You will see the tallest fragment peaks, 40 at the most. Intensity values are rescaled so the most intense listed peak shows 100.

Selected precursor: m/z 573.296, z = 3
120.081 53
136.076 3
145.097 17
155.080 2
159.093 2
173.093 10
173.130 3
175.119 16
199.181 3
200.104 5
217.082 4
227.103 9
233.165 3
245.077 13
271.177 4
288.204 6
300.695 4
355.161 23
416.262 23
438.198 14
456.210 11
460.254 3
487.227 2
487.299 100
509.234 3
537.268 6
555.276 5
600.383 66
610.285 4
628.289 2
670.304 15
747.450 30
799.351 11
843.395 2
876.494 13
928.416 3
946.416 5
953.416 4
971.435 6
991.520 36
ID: TAPEQTVDEFLAQLR - confident, 99%
Chemical formula: C75H120N20O26
Calculated monoisotopic mass: 1716.8683 Da
Cleavages seen: 10 of 14
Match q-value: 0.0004
Precursor neutral mass: 1716.866 Da
Marked peaks: 487.299 [y_4]; 600.383 [y_5]; 120.081 [Imm-F]; 991.520 [y_8]; 747.450 [y_6]; 355.161 [PEQ internal]; 416.262 [y_3]; 145.097 [a_2]; 175.119 [y_1]; 670.304 [PEQTVD internal]; 245.077 [DE internal]; 876.494 [y_7]; 456.210 [PEQT internal]; 173.093 [b_2]; 227.103 [PE internal]; 288.204 [y_2]; 971.435 [b_9]; 555.276 [PEQTV internal]; 200.104 [AQ internal]; 610.285 [b_6-18]; 300.695 [y_5^2+]; 217.082 [DE-28 internal]; 953.416 [b_9-18]; 271.177 [y_2-17]; 460.254 [FLAQ internal]; 509.234 [b_5-18]; 628.289 [b_6]; 155.080 [b_2-18]

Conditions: The sample derives from Pseudomonas aeruginosa BWHPSA046. Protein digestion was performed with trypsin. Measured on Q Exactive Plus. Multiply charged fragments may be listed at their singly charged m/z, since the data were charge-deconvoluted.